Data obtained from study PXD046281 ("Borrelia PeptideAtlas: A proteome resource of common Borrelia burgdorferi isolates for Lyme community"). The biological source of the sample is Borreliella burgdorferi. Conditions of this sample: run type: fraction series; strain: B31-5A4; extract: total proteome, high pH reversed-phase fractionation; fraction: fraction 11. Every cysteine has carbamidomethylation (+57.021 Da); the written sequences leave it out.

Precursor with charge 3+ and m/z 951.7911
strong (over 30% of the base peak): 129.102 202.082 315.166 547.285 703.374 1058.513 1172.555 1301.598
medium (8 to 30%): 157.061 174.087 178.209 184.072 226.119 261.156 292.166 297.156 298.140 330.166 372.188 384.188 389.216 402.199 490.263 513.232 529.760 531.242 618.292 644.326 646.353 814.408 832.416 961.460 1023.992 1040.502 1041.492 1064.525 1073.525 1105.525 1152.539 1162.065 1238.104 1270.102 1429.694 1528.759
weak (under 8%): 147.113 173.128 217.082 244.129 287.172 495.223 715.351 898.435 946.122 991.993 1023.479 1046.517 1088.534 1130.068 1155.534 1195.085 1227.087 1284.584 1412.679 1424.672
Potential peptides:
#1 NSLSEIYKENM[Oxidation]VKENPEEGVGTQNK - 0.99
PTMs: oxidation on M11
Elemental formula: C119H193N33O46S
Calculated mass: 2852.3498 Da
Explained intensity: 89%
Bond coverage: 21 of 24
Neutral mass: 2852.351 Da
Stretches of unproven order: N1-S2, K8-E9, N10-M11
Explained peaks: 147.113: y1 +K; 261.156: y2 +N; 389.216: y3 +Q; 490.263: y4 +T; 547.285: y5 +G; 646.353: y6 +V; 703.374: y7 +G; 832.416: y8 +E; 961.460: y9 +E; 1058.513: y10 +P; 529.760: y10^2; 1172.555: y11 +N; 1301.598: y12 +E; 1429.694: y13 +K; 715.351: y13^2; 1528.759: y14 +V; 1023.992: y18^2; 1105.525: y19^2 +Y; 1162.065: y20^2 +I; 1270.102: y22^2 +SE; 202.082: b2 +NS; 315.166: b3 +L; 402.199: b4 +S; 531.242: b5 +E; 644.326: b6 +I; 1064.525: b9 +YKE; 1424.672: b12 +NM[Oxidation]V; 898.435: b15^2 +KEN; 129.102: y1-H2O; 244.129: y2-NH3; 372.188: y3-NH3; 814.408: y8-H2O; 1040.502: y10-H2O; 1041.492: y10-NH3; 1155.534: y11-NH3; 1412.679: y13-NH3; 991.993: y18-CH4SO^2; 1073.525: y19-CH4SO^2; 1130.068: y20-CH4SO^2; 1238.104: y22-CH4SO^2; 184.072: b2-H2O; 297.156: b3-H2O; 298.140: b3-NH3; 384.188: b4-H2O; 513.232: b5-H2O; 1046.517: b9-H2O; 174.087: a2; 287.172: a3; 946.122: p-NH3^3; 217.082: int. SE; 292.166: int. YK; 330.166: int. LSE